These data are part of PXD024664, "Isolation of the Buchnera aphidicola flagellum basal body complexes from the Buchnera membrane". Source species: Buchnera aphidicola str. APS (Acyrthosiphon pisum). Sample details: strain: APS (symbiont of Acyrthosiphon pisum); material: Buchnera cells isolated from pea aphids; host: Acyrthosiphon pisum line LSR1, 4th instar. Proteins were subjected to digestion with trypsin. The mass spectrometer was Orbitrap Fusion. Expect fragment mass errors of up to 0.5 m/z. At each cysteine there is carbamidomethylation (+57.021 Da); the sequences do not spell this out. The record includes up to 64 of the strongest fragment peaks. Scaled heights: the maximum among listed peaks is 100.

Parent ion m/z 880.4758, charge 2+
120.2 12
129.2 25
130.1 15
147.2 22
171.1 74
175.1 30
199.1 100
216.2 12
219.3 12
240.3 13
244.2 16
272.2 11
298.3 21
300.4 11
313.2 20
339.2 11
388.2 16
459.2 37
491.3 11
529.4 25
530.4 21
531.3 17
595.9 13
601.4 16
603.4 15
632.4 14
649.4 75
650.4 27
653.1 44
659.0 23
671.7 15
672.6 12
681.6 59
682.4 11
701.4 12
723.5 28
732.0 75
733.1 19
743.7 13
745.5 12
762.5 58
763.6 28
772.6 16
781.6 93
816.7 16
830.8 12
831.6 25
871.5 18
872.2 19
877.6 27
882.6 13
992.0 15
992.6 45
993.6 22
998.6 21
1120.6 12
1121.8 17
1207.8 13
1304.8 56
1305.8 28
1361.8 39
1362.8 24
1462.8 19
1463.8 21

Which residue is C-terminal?
That is arginine (R).

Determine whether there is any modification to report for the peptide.
No, nothing to report.

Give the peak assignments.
[(175.1, "y1"), (649.4, "y5"), (762.5, "y6"), (877.6, "y7"), (992.6, "y8"), (1120.6, "y9"), (1207.8, "y10"), (1304.8, "y11"), (653.1, "y11²⁺"), (1361.8, "y12"), (681.6, "y12²⁺"), (1462.8, "y13"), (732.0, "y13²⁺"), (781.6, "y14²⁺"), (199.1, "b2"), (298.3, "b3"), (998.6, "b10"), (632.4, "y5-NH3"), (745.5, "y6-NH3"), (772.6, "y14-H2O²⁺"), (171.1, "a2"), (871.5, "parent-H2O²⁺"), (120.2, "immonium F"), (650.4, "y5 iso1"), (763.6, "y6 iso1"), (993.6, "y8 iso1"), (1305.8, "y11 iso1"), (1362.8, "y12 iso1"), (1463.8, "y13 iso1")]

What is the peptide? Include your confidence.
VVVTGPSKDDIPMFVR, probability 99%